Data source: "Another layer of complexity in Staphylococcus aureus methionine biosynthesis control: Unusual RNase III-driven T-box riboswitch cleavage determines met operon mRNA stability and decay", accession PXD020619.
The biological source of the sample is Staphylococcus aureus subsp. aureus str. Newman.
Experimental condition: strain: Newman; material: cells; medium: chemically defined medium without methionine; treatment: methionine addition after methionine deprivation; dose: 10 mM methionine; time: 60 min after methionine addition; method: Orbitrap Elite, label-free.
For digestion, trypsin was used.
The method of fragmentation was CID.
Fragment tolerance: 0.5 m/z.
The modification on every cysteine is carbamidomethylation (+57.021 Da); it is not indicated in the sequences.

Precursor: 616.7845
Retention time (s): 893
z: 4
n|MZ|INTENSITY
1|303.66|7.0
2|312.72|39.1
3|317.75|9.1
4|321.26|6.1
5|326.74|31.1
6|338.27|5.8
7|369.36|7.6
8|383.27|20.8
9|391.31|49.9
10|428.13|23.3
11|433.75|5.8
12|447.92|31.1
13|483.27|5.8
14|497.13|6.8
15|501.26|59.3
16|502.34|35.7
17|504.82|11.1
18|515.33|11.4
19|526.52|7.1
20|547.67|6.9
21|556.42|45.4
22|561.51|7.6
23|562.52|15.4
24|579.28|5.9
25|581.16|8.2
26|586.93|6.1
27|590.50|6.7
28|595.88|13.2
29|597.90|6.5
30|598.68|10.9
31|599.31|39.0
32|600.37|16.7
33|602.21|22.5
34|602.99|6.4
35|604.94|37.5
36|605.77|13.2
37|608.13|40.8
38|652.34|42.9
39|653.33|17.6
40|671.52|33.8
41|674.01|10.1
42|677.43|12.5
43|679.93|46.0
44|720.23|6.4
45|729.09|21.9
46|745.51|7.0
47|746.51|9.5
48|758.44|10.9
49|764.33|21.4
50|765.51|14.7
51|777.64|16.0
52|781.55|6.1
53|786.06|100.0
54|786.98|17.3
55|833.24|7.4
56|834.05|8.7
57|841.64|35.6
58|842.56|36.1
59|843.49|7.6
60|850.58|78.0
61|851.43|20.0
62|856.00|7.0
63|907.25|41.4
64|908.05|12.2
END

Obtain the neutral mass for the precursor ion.
It comes to 2463.109 Da, via (m/z − 1.00728) × 4.

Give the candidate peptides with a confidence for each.
ARAESHLENDDDNTDIHRAER
Assignment confidence: 99%
Other possibilities: -

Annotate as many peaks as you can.
781.55 -> y6, 391.31 -> y6(2+), 671.52 -> y11(2+), 729.09 -> y12(2+), 786.06 -> y13(2+), 850.58 -> y14(2+), 907.25 -> y15(2+), 679.93 -> y17(3+), 746.51 -> y19(3+), 428.13 -> b4, 515.33 -> b5, 652.34 -> b6, 326.74 -> b6(2+), 383.27 -> b7(2+), 504.82 -> b9(2+), 562.52 -> b10(2+), 677.43 -> b12(2+), 842.56 -> b15(2+), 447.92 -> b8(2+) or y11(3+), 604.94 -> y15(3+) or y10-H2O(2+), 764.33 -> y6-NH3 or b20(3+), 653.33 -> b6 iso1

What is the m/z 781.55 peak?
m/z 781.55, ion y6, the last 6 residues (IHRAER), charge 1+.

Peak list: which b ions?
b4, b5, b6, b7, b9, b10, b12 and b15.

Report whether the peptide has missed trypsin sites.
It contains 2, located after R2 and R18.